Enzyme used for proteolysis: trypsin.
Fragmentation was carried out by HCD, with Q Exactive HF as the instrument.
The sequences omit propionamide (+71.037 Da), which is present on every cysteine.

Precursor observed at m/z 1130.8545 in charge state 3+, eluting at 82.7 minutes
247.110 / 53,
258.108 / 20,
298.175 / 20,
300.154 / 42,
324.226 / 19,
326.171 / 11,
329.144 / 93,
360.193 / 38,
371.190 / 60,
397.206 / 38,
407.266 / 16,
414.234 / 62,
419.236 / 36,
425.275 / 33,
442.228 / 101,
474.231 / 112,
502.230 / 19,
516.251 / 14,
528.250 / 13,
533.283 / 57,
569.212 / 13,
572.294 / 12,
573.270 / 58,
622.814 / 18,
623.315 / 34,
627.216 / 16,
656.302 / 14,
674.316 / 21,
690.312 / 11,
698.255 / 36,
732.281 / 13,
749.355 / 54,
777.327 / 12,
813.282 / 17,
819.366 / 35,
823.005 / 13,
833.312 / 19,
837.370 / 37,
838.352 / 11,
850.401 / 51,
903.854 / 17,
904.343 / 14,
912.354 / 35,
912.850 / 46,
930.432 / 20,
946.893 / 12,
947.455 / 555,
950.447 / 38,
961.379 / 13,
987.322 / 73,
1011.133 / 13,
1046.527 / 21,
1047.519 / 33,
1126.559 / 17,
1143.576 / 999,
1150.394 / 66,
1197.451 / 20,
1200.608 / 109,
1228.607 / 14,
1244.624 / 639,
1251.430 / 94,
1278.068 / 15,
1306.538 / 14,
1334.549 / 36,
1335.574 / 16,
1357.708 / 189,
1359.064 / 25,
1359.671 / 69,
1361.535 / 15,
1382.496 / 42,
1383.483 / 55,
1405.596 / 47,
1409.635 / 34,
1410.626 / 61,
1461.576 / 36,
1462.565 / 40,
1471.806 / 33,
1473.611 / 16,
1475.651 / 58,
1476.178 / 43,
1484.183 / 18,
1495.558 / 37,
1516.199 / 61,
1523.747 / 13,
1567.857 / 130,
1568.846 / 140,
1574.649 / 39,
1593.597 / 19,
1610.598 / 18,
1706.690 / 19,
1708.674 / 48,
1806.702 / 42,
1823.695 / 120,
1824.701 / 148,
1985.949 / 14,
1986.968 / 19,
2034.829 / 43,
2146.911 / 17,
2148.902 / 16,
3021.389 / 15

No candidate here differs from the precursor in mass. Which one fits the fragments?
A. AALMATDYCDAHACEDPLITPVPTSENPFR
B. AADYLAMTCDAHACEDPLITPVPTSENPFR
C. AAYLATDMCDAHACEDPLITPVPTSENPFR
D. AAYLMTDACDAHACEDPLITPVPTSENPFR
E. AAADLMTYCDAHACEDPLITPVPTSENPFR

E fits best.

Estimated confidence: 99%
Peak labels:
- AAD internal, 258.108
- TPV internal, 298.175
- ADL internal, 300.154
- PLI internal, 324.226
- DPL internal, 326.171
- b4, 329.144
- AADL internal, 371.190
- a5, 414.234
- y3, 419.236
- PLIT internal, 425.275
- b5, 442.228
- y8^2, 474.231
- y4-17, 516.251
- y4, 533.283
- y10^2, 572.294
- b6, 573.270
- y11^2, 622.814
- b7-18, 656.302
- b7, 674.316
- y6, 749.355
- b8-18, 819.366
- b8, 837.370
- y7, 850.401
- b16^2, 912.354
- b16^2 13C, 912.850
- y8-17, 930.432
- y8, 947.455
- y9, 1046.527
- y10-17, 1126.559
- y10, 1143.576
- y11, 1244.624
- b12, 1334.549
- y12, 1357.708
- b13, 1405.596
- y24^2, 1409.635
- y14, 1567.857
- b15, 1708.674
- b16, 1823.695
- b16 13C, 1824.701
- y17, 1985.949
- y17 13C, 1986.968
- b19, 2146.911